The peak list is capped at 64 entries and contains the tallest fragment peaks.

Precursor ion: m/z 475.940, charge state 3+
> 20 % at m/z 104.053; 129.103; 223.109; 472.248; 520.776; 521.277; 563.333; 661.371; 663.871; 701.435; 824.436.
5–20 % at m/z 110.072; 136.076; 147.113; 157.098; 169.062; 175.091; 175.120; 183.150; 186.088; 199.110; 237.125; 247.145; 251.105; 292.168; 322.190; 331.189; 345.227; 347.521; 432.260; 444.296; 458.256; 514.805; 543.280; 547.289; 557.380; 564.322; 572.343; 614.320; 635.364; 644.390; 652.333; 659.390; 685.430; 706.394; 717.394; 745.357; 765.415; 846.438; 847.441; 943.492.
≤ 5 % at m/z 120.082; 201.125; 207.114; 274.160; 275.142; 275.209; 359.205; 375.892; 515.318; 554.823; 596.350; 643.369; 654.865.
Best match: VGGSPLYRPPGLGR (99%)
Modifications: none
Theoretical neutral mass: 1424.7888 Da
Share of listed intensity explained: 29%
Cleavages seen: 8 of 13
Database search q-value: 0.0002
Residues the ladder does not order: G3-S4, Y7-R8, P9-G11, L12-G13
Explained peaks:
a2	129.103
immonium Y	136.076
b2	157.098
y1	175.120
y3	345.227
y8²⁺	458.256
y9²⁺	514.805
y10-NH3²⁺	554.823
y10²⁺	563.333
y6	596.350
y12²⁺	635.364
y13-H2O²⁺	654.865
y13²⁺	663.871
Another precursor seems to contribute: MALKDADLPPEGLDKER [z=4] - y3 432.260, y4 547.289, y6 717.394, b7 745.357, y7 846.438, y8 943.492

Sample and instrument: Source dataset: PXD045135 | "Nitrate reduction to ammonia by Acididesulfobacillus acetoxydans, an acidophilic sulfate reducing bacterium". The sample originates from Acididesulfobacillus acetoxydans. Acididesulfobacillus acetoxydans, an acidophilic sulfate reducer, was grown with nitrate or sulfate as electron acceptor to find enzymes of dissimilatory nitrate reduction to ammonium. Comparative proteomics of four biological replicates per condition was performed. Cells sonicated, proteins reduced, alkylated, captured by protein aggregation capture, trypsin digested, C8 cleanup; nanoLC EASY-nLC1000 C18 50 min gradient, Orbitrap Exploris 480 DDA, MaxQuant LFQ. The sample: strain: DSM 29876; material: cells; medium: anoxic basal medium with glycerol and yeast extract; time: mid-exponential phase; treatment: nitrate as electron acceptor (20 mM nitrate). Protein cleavage by trypsin. Run on Orbitrap Exploris 480, fragmented with HCD.